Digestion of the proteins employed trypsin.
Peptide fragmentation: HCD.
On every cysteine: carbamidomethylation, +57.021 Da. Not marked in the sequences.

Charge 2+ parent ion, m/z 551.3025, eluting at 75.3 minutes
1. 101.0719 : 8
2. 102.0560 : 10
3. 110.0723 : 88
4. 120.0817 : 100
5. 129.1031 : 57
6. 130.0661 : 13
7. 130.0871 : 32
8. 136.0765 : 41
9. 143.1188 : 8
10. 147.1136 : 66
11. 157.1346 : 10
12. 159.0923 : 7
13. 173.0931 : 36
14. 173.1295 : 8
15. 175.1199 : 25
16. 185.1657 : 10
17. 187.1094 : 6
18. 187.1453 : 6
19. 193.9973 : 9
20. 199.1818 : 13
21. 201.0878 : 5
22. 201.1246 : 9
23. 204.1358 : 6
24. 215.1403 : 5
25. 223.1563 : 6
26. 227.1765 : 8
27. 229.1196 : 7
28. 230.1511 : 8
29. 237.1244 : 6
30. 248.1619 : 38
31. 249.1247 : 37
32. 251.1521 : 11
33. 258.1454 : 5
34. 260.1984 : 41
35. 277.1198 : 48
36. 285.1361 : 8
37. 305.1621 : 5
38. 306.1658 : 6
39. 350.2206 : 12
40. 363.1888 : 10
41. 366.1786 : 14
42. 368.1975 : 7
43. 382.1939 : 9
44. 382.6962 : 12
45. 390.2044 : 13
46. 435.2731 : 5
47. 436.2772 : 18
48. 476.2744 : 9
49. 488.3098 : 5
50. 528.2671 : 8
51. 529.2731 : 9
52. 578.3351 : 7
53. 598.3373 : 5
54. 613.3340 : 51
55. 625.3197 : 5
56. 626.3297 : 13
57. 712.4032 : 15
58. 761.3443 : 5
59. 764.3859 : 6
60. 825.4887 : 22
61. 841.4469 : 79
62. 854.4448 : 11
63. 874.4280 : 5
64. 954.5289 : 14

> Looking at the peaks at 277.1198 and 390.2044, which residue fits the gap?
A difference of 113.0846 is observed; it matches leucine or isoleucine (L/I), residue mass 113.0841.

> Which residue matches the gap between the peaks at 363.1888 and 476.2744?
The spacing of 113.0856 matches leucine or isoleucine (L/I), whose residue mass is 113.0841.

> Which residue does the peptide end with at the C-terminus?
Residue: lysine (K).

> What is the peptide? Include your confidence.
- FELVHIDTK (prob. 99%)

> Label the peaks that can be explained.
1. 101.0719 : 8 unknown
2. 102.0560 : 10 imm(E)
3. 110.0723 : 88 imm(H)
4. 120.0817 : 100 imm(F)
5. 129.1031 : 57 y1-H2O+
6. 130.0661 : 13 unknown
7. 130.0871 : 32 y1-NH3+
8. 136.0765 : 41 unknown
9. 143.1188 : 8 unknown
10. 147.1136 : 66 y1+
11. 157.1346 : 10 unknown
12. 159.0923 : 7 unknown
13. 173.0931 : 36 unknown
14. 173.1295 : 8 unknown
15. 175.1199 : 25 unknown
16. 185.1657 : 10 unknown
17. 187.1094 : 6 unknown
18. 187.1453 : 6 unknown
19. 193.9973 : 9 unknown
20. 199.1818 : 13 unknown
21. 201.0878 : 5 unknown
22. 201.1246 : 9 internal ID-CO
23. 204.1358 : 6 unknown
24. 215.1403 : 5 unknown
25. 223.1563 : 6 internal HI-CO
26. 227.1765 : 8 unknown
27. 229.1196 : 7 internal ID
28. 230.1511 : 8 y2-H2O+
29. 237.1244 : 6 unknown
30. 248.1619 : 38 y2+
31. 249.1247 : 37 a2+
32. 251.1521 : 11 internal HI
33. 258.1454 : 5 unknown
34. 260.1984 : 41 unknown
35. 277.1198 : 48 b2+
36. 285.1361 : 8 unknown
37. 305.1621 : 5 unknown
38. 306.1658 : 6 unknown
39. 350.2206 : 12 internal LVH
40. 363.1888 : 10 y3+
41. 366.1786 : 14 internal HID
42. 368.1975 : 7 unknown
43. 382.1939 : 9 unknown
44. 382.6962 : 12 unknown
45. 390.2044 : 13 b3+
46. 435.2731 : 5 unknown
47. 436.2772 : 18 unknown
48. 476.2744 : 9 y4+
49. 488.3098 : 5 unknown
50. 528.2671 : 8 unknown
51. 529.2731 : 9 unknown
52. 578.3351 : 7 unknown
53. 598.3373 : 5 a5+
54. 613.3340 : 51 y5+
55. 625.3197 : 5 unknown
56. 626.3297 : 13 b5+
57. 712.4032 : 15 y6+
58. 761.3443 : 5 unknown
59. 764.3859 : 6 unknown
60. 825.4887 : 22 y7+
61. 841.4469 : 79 unknown
62. 854.4448 : 11 b7+
63. 874.4280 : 5 unknown
64. 954.5289 : 14 y8+

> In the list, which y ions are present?
y1, y2, y3, y4, y5, y6, y7 and y8.

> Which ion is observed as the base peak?
Identity of m/z 120.0817: imm(F) - the immonium ion of phenylalanine.

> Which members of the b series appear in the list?
b2, b3, b5 and b7.

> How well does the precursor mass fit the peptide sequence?
Against the calculated m/z of 551.3006, the error is +3.5 ppm.